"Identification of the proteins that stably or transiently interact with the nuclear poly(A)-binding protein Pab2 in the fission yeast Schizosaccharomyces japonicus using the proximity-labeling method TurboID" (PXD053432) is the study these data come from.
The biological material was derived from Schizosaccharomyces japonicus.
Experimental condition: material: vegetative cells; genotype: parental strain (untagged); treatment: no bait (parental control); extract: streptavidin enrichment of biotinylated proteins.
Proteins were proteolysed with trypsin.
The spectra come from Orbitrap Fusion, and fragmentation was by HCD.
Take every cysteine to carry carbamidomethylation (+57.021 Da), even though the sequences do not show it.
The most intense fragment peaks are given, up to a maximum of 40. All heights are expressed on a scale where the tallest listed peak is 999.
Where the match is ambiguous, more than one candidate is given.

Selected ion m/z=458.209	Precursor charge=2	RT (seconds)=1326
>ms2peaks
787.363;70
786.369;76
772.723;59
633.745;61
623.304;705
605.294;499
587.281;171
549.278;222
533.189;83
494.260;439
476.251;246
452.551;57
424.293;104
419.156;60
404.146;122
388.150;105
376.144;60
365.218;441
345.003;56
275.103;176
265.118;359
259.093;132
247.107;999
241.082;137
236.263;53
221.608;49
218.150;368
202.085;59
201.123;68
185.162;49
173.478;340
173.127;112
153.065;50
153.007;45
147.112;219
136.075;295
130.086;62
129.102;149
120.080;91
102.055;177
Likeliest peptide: EYEEFAK (99%)
Mods: none
Monoisotopic mass: 914.4022 Da
Cleavages seen: 6 of 6
Protein match: Hsp90-like protein (hsp90, B6JYK3)
Residues: 543-549
Protein's organism: Schizosaccharomyces japonicus
Stretches of unproven order: none
Annotation: 623.30: y_5; 605.29: y_5-H2O; 365.22: y_3; 494.26: y_4; 218.15: y_2; 265.12: a_2; 136.08: immonium Y; 476.25: y_4-H2O; 147.11: y_1; 102.06: a_1; 275.10: b_2-H2O; 129.10: y_1-H2O; 241.08: EE-H2O internal; 259.09: EE internal; 404.15: b_3-H2O; 120.08: immonium F; 533.19: b_4-H2O; 786.37: y_6; 201.12: y_2-NH3; 130.09: y_1-NH3